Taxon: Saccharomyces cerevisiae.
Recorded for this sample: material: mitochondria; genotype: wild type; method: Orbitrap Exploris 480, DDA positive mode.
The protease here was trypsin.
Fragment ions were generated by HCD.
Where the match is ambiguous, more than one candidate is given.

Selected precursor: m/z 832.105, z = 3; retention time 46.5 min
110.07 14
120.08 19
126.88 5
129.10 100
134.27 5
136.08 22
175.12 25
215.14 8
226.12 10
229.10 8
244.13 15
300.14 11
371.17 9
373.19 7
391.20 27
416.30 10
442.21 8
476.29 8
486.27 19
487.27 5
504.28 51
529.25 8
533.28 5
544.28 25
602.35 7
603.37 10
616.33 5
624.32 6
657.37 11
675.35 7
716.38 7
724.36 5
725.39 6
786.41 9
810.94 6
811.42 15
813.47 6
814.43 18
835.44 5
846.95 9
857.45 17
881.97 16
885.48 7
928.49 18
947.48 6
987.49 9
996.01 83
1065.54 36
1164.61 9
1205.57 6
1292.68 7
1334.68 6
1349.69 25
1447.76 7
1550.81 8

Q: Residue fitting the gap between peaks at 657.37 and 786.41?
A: For a gap of 129.04, the match is glutamate (E), with residue mass 129.04.

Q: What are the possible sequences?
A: FDKIPMAAASIGQVHAAELPSGQR [99%]

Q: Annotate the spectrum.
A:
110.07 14 Imm-H
120.08 19 Imm-F
126.88 5 unassigned
129.10 100 unassigned
134.27 5 unassigned
136.08 22 unassigned
175.12 25 y1
215.14 8 unassigned
226.12 10 unassigned
229.10 8 internal PM
244.13 15 b4-NH3²⁺
300.14 11 internal PMA
371.17 9 internal PMAA
373.19 7 b3-H2O
391.20 27 b3
416.30 10 unassigned
442.21 8 internal PMAAA
476.29 8 a4
486.27 19 b4-H2O
487.27 5 unassigned
504.28 51 b4
529.25 8 unassigned
533.28 5 y10²⁺
544.28 25 y5
602.35 7 unassigned
603.37 10 unassigned
616.33 5 unassigned
624.32 6 unassigned
657.37 11 y6
675.35 7 y13²⁺
716.38 7 unassigned
724.36 5 unassigned
725.39 6 unassigned
786.41 9 y7
810.94 6 y16²⁺
811.42 15 unassigned
813.47 6 unassigned
814.43 18 unassigned
835.44 5 unassigned
846.95 9 unassigned
857.45 17 y8
881.97 16 y18²⁺
885.48 7 unassigned
928.49 18 y9
947.48 6 y19²⁺
987.49 9 y20-NH3²⁺
996.01 83 y20²⁺
1065.54 36 y10
1164.61 9 y11
1205.57 6 unassigned
1292.68 7 y12
1334.68 6 unassigned
1349.69 25 y13
1447.76 7 unassigned
1550.81 8 unassigned

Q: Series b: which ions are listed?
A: b3 and b4.

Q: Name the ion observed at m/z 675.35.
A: m/z 675.35 is labelled y13²⁺, which refers to the last 13 residues (GQVHAAELPSGQR), charge 2+.